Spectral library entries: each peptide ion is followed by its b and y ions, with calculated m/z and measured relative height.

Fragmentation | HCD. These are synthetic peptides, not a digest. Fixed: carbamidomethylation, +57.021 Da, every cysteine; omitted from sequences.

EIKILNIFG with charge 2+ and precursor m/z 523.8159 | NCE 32
223.1077 (100.0) <y2>
243.1339 (2.0) <b2>
336.1918 (2.0) <y3>
356.2236 (4.0) <b6++>
371.2289 (4.0) <b3>
450.2347 (2.0) <y4>
484.3130 (14.0) <b4>
563.3188 (13.0) <y5>
597.3970 (9.0) <b5>
676.4028 (33.0) <y6>
711.4399 (55.0) <b6>
804.4978 (7.0) <y7>
824.5240 (35.0) <b7>

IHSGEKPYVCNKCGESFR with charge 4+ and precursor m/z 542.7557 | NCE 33
175.1190 (22.0) <y1>
251.1503 (100.0) <b2>
322.1874 (6.0) <y2>
338.1823 (12.0) <b3>
375.2007 (2.0) <b7++>
378.1607 (17.0) <y6++>
391.1903 (5.0) <b10+++>
395.2037 (2.0) <b4>
409.2194 (32.0) <y3>
442.2082 (10.0) <y7++>
456.7323 (3.0) <b8++>
471.9030 (2.0) <b12+++>
499.2296 (10.0) <y8++>
506.2272 (38.0) <y12+++>
524.2463 (18.0) <b5>
525.2465 (8.0) <b13+++>
538.2620 (37.0) <y4>
548.9255 (6.0) <y13+++>
579.2449 (43.0) <y9++>
586.2819 (2.0) <b10++>
595.2834 (95.0) <y5>
610.9469 (9.0) <y15+++>
628.7792 (46.0) <y10++>
639.9576 (87.0) <y16+++>
643.3033 (7.0) <b11++>
652.3413 (7.0) <b6>
665.3013 (2.0) <b17+++>
685.6439 (16.0) <y17+++>
710.3109 (35.0) <y11++>
755.3141 (89.0) <y6>
758.8372 (99.0) <y12++>
822.8847 (7.0) <y13++>
883.4091 (10.0) <y7>
915.9167 (3.0) <y15++>
959.4327 (5.0) <y16++>
997.4520 (11.0) <y8>
1157.4827 (15.0) <y9>
1256.5510 (6.0) <y10>

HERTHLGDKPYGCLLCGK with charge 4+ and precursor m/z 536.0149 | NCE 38
147.1128 (100.0) <y1>
204.1343 (52.7) <y2>
212.1086 (10.9) <b3++>
267.1088 (34.5) <b2>
331.1619 (34.5) <b5++>
364.1649 (100.0) <y3>
387.7039 (29.1) <b6++>
416.2146 (27.3) <b7++>
464.5653 (14.6) <b12+++>
473.7281 (72.7) <b8++>
477.2490 (47.3) <y4>
517.9089 (21.8) <b13+++>
524.2576 (23.6) <b4>
537.7756 (54.5) <b9++>
555.6036 (10.9) <b14+++>
586.3020 (7.3) <b10++>
590.3331 (29.1) <y5>
661.3165 (52.7) <b5>
696.3444 (7.3) <b12++>
750.3637 (18.2) <y6>
774.4006 (12.7) <b6>
776.3597 (29.1) <b13++>
807.3851 (50.9) <y7>
809.3975 (21.8) <y14++>
832.9017 (9.1) <b14++>
946.4490 (32.7) <b8>
970.4485 (29.1) <y8>
1067.5012 (18.2) <y9>
1074.5439 (10.9) <b9>

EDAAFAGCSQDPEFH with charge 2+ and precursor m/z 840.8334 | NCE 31
156.0768 (28.0) <y1>
245.0768 (20.0) <b2>
303.1452 (24.0) <y2>
316.1139 (48.0) <b3>
387.1510 (28.0) <b4>
432.1878 (3.0) <y3>
510.1980 (2.0) <y8++>
529.2405 (100.0) <y4>
534.2195 (10.0) <b5>
605.2566 (6.0) <b6>
644.2675 (17.0) <y5>
647.7615 (2.0) <y11++>
662.2780 (1.0) <b7>
772.3260 (4.0) <y6>
859.3581 (19.0) <y7>
1019.3887 (12.0) <y8>
1076.4102 (62.0) <y9>
1147.4473 (53.0) <y10>
1294.5157 (23.0) <y11>
1365.5529 (6.0) <y12>

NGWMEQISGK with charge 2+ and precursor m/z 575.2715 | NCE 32
147.1128 (15.0) <y1>
172.0717 (15.0) <b2>
204.1343 (17.0) <y2>
291.1663 (40.0) <y3>
331.1794 (1.0) <y6++>
358.1510 (38.0) <b3>
396.6996 (2.0) <y7++>
404.2504 (15.0) <y4>
489.1915 (3.0) <b4>
489.7393 (2.0) <y8++>
532.3090 (15.0) <y5>
661.3515 (44.0) <y6>
792.3920 (100.0) <y7>
978.4713 (15.0) <y8>
1035.4928 (6.0) <y9>

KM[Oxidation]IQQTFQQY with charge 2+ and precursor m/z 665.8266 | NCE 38
182.0812 (100.0) <y1>
276.1376 (68.3) <b2>
310.1397 (13.9) <y2>
323.1731 (15.2) <b5++>
373.6969 (12.7) <b6++>
389.2217 (26.6) <b3>
517.2803 (24.1) <b4>
645.3389 (21.5) <b5>
746.3865 (21.5) <b6>
893.4550 (15.2) <b7>

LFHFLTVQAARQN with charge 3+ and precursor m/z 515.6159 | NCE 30
133.0608 (37.0) <y1>
261.1598 (4.0) <b2>
280.1510 (4.0) <y5++>
344.1803 (4.0) <y6++>
380.2130 (9.0) <b6++>
398.2187 (22.0) <b3>
417.2205 (14.0) <y3>
488.2576 (42.0) <y4>
545.2871 (17.0) <b4>
559.2947 (100.0) <y5>
658.3712 (13.0) <b5>
687.3533 (58.0) <y6>
759.4188 (32.0) <b6>
786.4217 (7.0) <y7>
858.4872 (6.0) <b7>
986.5458 (4.0) <b8>

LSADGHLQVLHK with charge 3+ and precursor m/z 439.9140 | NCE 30
147.1128 (18.0) <y1>
201.1234 (19.0) <b2>
284.1717 (33.0) <y2>
397.2558 (12.0) <y3>
437.7665 (11.0) <y7++>
466.2773 (25.0) <y8++>
496.3242 (11.0) <y4>
523.7907 (24.0) <y9++>
559.3093 (46.0) <y10++>
581.2678 (13.0) <b6>
602.8253 (100.0) <y11++>
624.3828 (16.0) <y5>
737.4669 (28.0) <y6>
874.5258 (4.0) <y7>
921.4789 (27.0) <b9>
931.5472 (4.0) <y8>
1046.5741 (5.0) <y9>

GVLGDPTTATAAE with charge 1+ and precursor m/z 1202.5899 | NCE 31
270.1812 (20.0) <b3>
327.2027 (22.0) <b4>
442.2296 (44.0) <b5>
539.2824 (20.0) <b6>
640.3301 (37.0) <b7>
741.3777 (56.0) <b8>
761.3676 (100.0) <y8>
812.4149 (75.0) <b9>
913.4625 (46.0) <b10>
984.4996 (26.0) <b11>